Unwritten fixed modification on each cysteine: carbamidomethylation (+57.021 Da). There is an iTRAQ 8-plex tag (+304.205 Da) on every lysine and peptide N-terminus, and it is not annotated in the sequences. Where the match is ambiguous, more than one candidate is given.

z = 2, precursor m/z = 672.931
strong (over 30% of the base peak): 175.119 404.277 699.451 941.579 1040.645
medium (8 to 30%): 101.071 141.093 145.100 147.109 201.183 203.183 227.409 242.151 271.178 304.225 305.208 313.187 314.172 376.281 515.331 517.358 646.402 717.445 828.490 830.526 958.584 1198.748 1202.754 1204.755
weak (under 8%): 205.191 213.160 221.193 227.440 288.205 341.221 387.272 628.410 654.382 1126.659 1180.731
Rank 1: VLEALQVLR (0.99)
Modified residues: only the fixed ones
Formula: C54[13C]7H109N16[15N]O16
Calculated mass: 1343.8443 Da
Labelled peaks: Imm-Q at 101.071, y1 at 175.119, VL internal at 213.160, LQ internal at 242.151, y2-NH3 at 271.178, y2 at 288.205, ALQ internal at 313.187, LEA internal at 314.172, a1 at 376.281, y3 at 387.272, b1 at 404.277, y4 at 515.331, b2 at 517.358, y5 at 628.410, b3 at 646.402, y6 at 699.451, b4 at 717.445, y7 at 828.490, b5 at 830.526, y8 at 941.579, b6 at 958.584, b7-NH3 at 1040.645

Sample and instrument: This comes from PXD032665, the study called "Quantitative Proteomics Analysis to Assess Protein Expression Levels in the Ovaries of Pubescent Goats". Biological source: Capra hircus. Recorded for this sample: strain: Anhui white goat; material: ovary; itraq mix: prepubertal and pubertal ovaries. Cleaved with trypsin. Recorded on Q Exactive HF.